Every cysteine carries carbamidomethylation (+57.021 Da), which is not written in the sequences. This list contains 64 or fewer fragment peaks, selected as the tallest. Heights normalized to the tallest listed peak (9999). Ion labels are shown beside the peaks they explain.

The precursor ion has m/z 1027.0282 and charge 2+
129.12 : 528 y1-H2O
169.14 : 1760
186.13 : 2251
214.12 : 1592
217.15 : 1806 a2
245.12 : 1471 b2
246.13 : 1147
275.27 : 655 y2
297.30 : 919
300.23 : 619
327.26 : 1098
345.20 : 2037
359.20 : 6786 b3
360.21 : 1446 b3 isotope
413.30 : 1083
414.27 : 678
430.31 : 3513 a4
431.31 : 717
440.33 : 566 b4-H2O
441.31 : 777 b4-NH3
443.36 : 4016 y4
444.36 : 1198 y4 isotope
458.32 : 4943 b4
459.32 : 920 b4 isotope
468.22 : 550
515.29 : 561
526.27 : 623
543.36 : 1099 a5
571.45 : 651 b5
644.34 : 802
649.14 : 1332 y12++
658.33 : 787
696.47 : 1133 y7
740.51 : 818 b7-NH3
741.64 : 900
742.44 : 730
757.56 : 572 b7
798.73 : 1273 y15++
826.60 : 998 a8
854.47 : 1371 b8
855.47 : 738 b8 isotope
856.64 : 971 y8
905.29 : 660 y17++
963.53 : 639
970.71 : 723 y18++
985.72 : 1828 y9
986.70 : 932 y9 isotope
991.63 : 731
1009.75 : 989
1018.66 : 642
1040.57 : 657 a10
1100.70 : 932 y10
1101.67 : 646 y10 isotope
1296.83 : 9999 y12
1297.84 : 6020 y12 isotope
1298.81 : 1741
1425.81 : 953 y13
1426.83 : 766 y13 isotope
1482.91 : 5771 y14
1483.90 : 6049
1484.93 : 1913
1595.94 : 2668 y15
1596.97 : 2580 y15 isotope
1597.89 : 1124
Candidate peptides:
* IMNVIGEPVDECGPVPAKK [confident]
Formula: C89H149N23O28S2
Monoisotopic mass: 2052.0384 Da
Precursor mass error: +1.7 ppm
Share of listed intensity explained: 70%
Backbone bonds with an ion: 14 of 18
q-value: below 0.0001
Species: Toxoplasma gondii
Neutral mass: 2052.042 Da

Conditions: Sample organism: Toxoplasma gondii. The protease used was trypsin. Run on Orbitrap Eclipse. MS2 resolution: low (0.5 m/z tolerance).